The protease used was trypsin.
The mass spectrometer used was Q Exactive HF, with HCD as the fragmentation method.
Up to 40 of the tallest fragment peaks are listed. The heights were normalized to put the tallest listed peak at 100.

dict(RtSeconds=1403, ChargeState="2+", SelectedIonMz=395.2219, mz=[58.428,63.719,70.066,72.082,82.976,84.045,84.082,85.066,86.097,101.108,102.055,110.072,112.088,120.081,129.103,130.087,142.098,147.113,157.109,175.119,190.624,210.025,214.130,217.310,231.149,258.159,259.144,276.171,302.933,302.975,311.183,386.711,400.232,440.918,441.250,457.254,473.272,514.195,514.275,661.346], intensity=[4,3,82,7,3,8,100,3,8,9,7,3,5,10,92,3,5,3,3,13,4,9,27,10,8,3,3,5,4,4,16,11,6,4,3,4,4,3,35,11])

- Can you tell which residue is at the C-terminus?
  Arginine, written R.

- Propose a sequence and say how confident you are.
  KFGGPGAR, probability 99%

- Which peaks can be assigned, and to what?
  imm(P): 70.07
imm(K-NH3): 84.08
a1: 101.11
imm(R-NH3): 112.09
imm(F): 120.08
y1-H2O: 157.11
y1: 175.12
b2-H2O: 258.16
b2-NH3: 259.14
b2: 276.17
prec-NH3²⁺: 386.71
y4: 400.23
y5: 457.25
y6: 514.28
y7: 661.35

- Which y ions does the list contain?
  y1, y4, y5, y6 and y7.

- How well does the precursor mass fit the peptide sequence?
  Taking 395.2219 as the calculated m/z, the error equals -0.1 ppm.

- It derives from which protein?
  Small ribosomal subunit protein uS9 (RPS16, P62249), residues 131 to 138.

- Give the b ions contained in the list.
  b2.